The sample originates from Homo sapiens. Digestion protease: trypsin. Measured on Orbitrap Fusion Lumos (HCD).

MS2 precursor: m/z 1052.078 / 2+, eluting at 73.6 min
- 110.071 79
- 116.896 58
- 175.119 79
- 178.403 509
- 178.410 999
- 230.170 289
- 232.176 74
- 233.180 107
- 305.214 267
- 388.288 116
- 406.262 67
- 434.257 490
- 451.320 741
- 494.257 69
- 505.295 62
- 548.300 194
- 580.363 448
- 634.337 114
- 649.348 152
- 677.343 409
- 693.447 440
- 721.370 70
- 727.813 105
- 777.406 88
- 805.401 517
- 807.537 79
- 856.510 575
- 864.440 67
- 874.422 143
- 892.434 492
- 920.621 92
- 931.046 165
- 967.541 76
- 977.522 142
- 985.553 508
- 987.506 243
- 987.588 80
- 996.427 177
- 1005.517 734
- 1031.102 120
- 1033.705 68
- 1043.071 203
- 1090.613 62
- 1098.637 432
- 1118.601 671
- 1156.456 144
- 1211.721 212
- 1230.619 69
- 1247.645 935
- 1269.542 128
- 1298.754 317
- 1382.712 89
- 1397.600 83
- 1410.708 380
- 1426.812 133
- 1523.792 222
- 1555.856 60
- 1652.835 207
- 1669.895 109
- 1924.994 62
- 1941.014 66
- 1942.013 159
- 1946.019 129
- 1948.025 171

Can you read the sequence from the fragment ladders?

Precursor (2+) at m/z 1052.078: neutral mass 2102.141 Da.

y ions, from the C-terminus, starting at water plus a proton (19.018):
y1 451.320: +432.302 = K(+304.21)
y2 580.363: +129.043 = E
y3 693.447: +113.084 = L/I
y4 856.510: +163.063 = Y
y5 985.553: +129.043 = E
y6 1098.637: +113.084 = L/I
y7 1211.721: +113.084 = L/I
y8 1298.754: +87.033 = S
y9 1426.812: +128.058 = Q
y10 1555.856: +129.044 = E
y11 1669.895: +114.039 = N
Beyond the last y ion, up to the whole peptide (MH+): 433.25 = E with the terminal +304.21

b ions read from the N-terminal end; the starting point is a proton (1.007):
b1 434.257: +433.250 = E with the terminal +304.21
b2 548.300: +114.043 = N
b3 677.343: +129.043 = E
b4 805.401: +128.058 = Q
b5 892.434: +87.033 = S
b6 1005.517: +113.083 = L/I
b7 1118.601: +113.084 = L/I
b8 1247.645: +129.044 = E
b9 1410.708: +163.063 = Y
b10 1523.792: +113.084 = L/I
b11 1652.835: +129.043 = E
Delta mass, final b ion to full peptide (MH+ minus water): 432.30 = K(+304.21)

The match is [TMTpro]-ENEQSLLEYLEK[TMTpro] (calculated mass 2102.139 Da). Telling L from I takes more than these masses.

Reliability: 99%
Fragment assignments: 1247.645 b8 | 451.320 y1 | 1005.517 b6 | 1118.601 b7 | 856.510 y4 | 805.401 b4 | 985.553 y5 | 892.434 b5 | 434.257 b1 | 580.363 y2 | 693.447 y3 | 1098.637 y6 | 677.343 b3 | 1410.708 b9 | 1298.754 y8 | 305.214 intact tag | 987.506 b6-H2O | 1523.792 b10 | 1211.721 y7 | 1652.835 b11 | 1043.071 prec-H2O++ | 548.300 b2 | 649.348 a3 | 874.422 b5-H2O | 977.522 a6 | 1426.812 y9 | 1669.895 y11 | 1382.712 a9 | 777.406 a4 | 967.541 y5-H2O | 1230.619 b8-NH3 | 406.262 a1 | 864.440 a5 | 1090.613 a7 | 1555.856 y10